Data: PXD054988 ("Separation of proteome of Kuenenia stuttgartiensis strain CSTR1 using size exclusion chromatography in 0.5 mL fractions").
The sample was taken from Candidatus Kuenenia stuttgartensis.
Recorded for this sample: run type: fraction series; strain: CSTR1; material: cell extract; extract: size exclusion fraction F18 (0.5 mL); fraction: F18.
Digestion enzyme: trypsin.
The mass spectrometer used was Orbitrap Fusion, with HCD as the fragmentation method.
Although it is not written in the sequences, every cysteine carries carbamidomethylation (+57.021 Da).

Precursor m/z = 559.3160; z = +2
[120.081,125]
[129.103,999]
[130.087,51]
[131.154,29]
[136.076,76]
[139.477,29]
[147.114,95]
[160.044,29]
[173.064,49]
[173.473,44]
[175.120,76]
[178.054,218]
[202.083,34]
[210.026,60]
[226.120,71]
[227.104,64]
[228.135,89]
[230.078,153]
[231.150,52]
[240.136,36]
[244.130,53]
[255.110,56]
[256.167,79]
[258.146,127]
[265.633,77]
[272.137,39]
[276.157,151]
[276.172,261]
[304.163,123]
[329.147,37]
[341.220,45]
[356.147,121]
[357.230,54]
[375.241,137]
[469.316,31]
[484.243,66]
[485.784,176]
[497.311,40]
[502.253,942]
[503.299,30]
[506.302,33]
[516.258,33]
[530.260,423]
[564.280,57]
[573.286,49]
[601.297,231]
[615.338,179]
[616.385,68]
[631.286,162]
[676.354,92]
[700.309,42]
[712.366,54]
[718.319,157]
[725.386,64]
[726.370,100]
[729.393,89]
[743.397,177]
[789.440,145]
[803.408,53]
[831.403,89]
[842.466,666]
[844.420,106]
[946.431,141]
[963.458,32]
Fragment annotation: 147.11 [y1 +K]; 276.16 [y2 +E]; 502.25 [y4 +PE]; 615.34 [y5 +I]; 743.40 [y6 +Q]; 485.78 [y8^2+ +KV]; 276.17 [b2 +FK]; 375.24 [b3 +V]; 503.30 [b4 +Q]; 616.39 [b5 +I]; 129.10 [y1-H2O]; 130.09 [y1-NH3]; 258.15 [y2-H2O]; 484.24 [y4-H2O]; 725.39 [y6-H2O]; 726.37 [y6-NH3]; 357.23 [b3-H2O]; 227.10 [int PE]; 228.14 [int VQ]; 341.22 [int VQI]; 356.15 [int PEE]; 469.32 [int KVQI]; 120.08 [Imm-F]
Candidates:
* FKVQIPEEK (0.99)
Modifications: none; Elemental formula: C52H84N12O15; Theoretical neutral mass: 1116.6179 Da; Precursor error: -0.4 ppm; From protein: Putative acyl carrier protein (acpP, Q1Q2X6); Observed mass: 1116.617 Da; Stretches of unproven order: P6-E7
Likely co-fragmented peptide: DRPFDSIDKAPEER (3+), giving 175.12 [y1]; 272.14 [b2]; 304.16 [y2]; 516.26 [b4]; 530.26 [y4]; 601.30 [y5]; 631.29 [b5]; 718.32 [b6]; 729.39 [y6]; 831.40 [b7]; 844.42 [y7]; 946.43 [b8]